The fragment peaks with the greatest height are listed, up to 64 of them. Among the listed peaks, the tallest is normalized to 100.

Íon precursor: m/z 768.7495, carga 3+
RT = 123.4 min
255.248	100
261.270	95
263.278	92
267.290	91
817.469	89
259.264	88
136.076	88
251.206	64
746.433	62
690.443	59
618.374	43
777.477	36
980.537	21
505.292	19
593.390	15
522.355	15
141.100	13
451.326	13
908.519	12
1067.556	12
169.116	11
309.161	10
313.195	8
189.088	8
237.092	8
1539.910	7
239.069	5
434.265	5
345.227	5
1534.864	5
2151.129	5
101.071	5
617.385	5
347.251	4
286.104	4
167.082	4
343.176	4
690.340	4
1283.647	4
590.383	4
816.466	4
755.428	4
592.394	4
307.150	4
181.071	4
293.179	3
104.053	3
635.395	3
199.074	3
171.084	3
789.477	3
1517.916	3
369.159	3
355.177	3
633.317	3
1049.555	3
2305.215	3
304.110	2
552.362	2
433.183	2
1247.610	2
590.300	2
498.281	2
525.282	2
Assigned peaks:
101.071  immonium Q
104.053  immonium M
136.076  immonium Y
286.104  int SES-H2O
304.110  int SES
451.326  y1
505.292  b2
522.355  y2
590.383  a3
593.390  y3
618.374  b3
690.443  y4
746.433  b4
777.477  y5
789.477  a5
817.469  b5
908.519  y6
980.537  b6
1049.555  b7-H2O
1067.556  b7
1283.647  b9
Best hit: [TMTpro]-EAIQAYSESLMSPAAK[TMTpro]
Estimated probability: 99%
Next best: nothing close
PTMs: a TMTpro tag on the N-terminus and a TMTpro tag on K16; Elemental formula: C89[13C]14H168N20[15N]4O32S; Theoretical neutral mass: 2303.2328 Da; Precursor error: -2.7 ppm; Intensity explained: 42%; From protein: Scavenger receptor class B member 1 (SCARB1, Q60417); Residues: 485-500; Species: Cricetulus griseus; Neutral mass: 2303.227 Da

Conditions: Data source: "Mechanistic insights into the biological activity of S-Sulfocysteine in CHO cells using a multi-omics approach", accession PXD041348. The biological material was derived from Cricetulus griseus. The sample: run type: fraction series; strain: CHO-K1 GS; material: cells; extract: tryptic peptides, high pH reversed-phase fraction; fraction: fraction 3. Protease for the digest: trypsin. MS/MS acquired on timsTOF Pro.